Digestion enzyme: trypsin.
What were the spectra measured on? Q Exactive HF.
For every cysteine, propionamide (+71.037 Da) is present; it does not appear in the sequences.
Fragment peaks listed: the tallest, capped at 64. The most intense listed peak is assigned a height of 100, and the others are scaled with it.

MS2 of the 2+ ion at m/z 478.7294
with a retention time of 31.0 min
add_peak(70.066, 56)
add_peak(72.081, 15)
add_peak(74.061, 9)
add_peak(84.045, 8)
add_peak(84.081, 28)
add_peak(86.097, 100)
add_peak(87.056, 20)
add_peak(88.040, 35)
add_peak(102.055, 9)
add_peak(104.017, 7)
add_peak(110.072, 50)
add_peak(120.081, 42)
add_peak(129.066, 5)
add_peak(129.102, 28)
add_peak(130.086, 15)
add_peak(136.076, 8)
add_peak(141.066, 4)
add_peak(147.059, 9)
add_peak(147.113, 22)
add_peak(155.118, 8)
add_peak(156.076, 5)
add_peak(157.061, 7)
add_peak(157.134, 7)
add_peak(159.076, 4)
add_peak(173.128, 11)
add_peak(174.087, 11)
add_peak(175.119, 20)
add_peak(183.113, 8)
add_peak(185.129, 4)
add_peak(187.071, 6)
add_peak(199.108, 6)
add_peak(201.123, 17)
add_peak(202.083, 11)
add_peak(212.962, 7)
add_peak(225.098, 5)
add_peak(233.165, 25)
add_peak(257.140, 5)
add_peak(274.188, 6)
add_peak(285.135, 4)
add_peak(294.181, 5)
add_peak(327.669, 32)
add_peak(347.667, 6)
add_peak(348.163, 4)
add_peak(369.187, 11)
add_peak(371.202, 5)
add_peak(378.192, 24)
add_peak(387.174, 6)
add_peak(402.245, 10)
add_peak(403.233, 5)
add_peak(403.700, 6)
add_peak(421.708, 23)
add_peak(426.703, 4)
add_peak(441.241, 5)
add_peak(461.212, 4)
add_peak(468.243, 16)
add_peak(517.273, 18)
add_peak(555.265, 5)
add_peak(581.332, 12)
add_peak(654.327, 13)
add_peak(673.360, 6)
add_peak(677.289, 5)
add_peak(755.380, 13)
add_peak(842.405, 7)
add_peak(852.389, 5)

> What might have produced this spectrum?
1) NSCISSFK (confident)

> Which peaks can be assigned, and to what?
84.081 (Imm-K-NH3), 86.097 (Imm-L/I), 87.056 (a1), 120.081 (Imm-F), 129.102 (y1-H2O), 130.086 (y1-NH3), 147.113 (y1), 174.087 (a2), 202.083 (b2), 294.181 (y2), 369.187 (y6-H2O 2+), 378.192 (y6 2+), 421.708 (y7 2+), 468.243 (y4), 581.332 (y5), 755.380 (y6), 842.405 (y7)

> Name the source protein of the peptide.
Lymphocyte cytosolic protein 1 (LCP1, A0A3Q1LSN0), residues 544 to 551.

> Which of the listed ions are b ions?
b2.